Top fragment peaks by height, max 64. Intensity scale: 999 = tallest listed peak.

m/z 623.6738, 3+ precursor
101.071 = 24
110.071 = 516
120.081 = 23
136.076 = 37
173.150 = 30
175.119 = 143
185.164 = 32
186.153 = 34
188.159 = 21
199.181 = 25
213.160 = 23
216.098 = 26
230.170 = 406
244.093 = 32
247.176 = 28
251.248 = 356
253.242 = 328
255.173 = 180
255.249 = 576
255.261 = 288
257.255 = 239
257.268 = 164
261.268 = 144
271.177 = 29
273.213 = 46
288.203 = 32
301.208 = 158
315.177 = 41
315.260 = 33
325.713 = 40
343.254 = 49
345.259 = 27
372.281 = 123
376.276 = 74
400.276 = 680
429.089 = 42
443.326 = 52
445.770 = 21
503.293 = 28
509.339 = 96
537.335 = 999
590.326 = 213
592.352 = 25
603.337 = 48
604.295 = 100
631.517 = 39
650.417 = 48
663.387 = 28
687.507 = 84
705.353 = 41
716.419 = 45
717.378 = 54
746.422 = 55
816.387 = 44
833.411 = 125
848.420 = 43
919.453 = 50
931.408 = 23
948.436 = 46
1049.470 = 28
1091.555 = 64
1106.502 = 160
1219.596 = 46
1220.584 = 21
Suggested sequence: (tmt)-AVHLLGTDQDSSQLR (confidence 0.99)
PTMs: a TMT 6/10/11-plex tag on the N-terminus | Theoretical neutral mass: 1867.9955 Da | Precursor mass error: +2.2 ppm | Cleavages seen: 12 of 14 | Protein: Syntaxin-7 (A0A3Q2EGS2) | Protein positions: 35-49
Fragment matches: {"imm. Q": 101.071, "imm. H": 110.071, "y1": 175.119, "SQ internal": 216.098, "whole tag": 230.170, "DQ internal": 244.093, "y2-NH3": 271.177, "a1": 273.213, "y2": 288.203, "b1": 301.208, "b4^2": 325.713, "a2": 372.281, "b2": 400.276, "y4": 503.293, "a3": 509.339, "b3": 537.335, "y5": 590.326, "b4": 650.417, "y6": 705.353, "y7-NH3": 816.387, "y7": 833.411, "y8-NH3": 931.408, "y8": 948.436, "y10": 1106.502, "y11": 1219.596}

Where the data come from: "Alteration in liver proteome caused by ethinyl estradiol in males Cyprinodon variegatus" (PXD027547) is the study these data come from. Organism(s): Cyprinodon variegatus. Digestion of the proteins employed trypsin. The peptides were measured on LTQ Orbitrap Elite.